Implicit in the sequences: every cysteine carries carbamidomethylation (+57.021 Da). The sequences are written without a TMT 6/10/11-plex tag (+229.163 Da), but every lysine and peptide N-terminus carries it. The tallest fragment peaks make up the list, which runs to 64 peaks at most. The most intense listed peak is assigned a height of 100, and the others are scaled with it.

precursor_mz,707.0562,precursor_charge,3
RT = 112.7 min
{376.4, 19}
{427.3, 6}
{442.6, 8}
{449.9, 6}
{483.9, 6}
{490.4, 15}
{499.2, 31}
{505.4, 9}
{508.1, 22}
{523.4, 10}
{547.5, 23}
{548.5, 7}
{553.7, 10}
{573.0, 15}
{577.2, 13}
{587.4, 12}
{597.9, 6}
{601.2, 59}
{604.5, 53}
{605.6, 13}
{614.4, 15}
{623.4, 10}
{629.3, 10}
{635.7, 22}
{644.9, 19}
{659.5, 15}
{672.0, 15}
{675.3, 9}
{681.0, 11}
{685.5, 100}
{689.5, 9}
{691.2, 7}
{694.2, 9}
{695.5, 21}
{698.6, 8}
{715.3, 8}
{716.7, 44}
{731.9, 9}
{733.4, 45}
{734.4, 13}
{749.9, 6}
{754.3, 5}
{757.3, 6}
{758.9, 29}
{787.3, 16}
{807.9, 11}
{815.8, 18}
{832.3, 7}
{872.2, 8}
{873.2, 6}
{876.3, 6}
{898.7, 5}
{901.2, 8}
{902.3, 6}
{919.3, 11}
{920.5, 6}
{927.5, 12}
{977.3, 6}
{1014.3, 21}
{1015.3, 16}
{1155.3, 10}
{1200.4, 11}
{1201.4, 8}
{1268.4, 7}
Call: SLAGAQGSLWSVEGGNK
ID confidence: 99%
Mods: only the fixed ones; Chemical formula: C87[13C]8H153N23[15N]2O29; Calculated monoisotopic mass: 2118.1475 Da; Explained intensity: 44%; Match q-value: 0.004; Taxon: Homo sapiens; Neutral mass: 2118.147 Da; Termini: one end was not made by the enzyme; Residues the ladder does not order: S1-A5, Q6-L9, S11-V12
Assigned peaks:
376.4 → y1
442.6 → b8-H2O^2
490.4 → y2
499.2 → b9-H2O^2
508.1 → b9^2
547.5 → y3
548.5 → y3 iso1
553.7 → y8^2
587.4 → y4-NH3
601.2 → b10^2
604.5 → y4
605.6 → y4 iso1
629.3 → b5
635.7 → b11-H2O^2
694.2 → b12^2
733.4 → y5
734.4 → y5 iso1
758.9 → b13^2
787.3 → b14^2
815.8 → b15^2

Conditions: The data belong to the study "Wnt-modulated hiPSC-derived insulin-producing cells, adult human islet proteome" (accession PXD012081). The material is from Homo sapiens. Conditions of this sample: run type: fraction series; material: hiPSC-derived pancreatic endocrine cells and adult pancreatic islets (mixed in TMT pool); extract: basic pH reversed-phase peptide fraction. Digestion protease: trypsin. Instrument: Orbitrap Fusion, CID. Fragment m/z values are accurate only to about 0.5.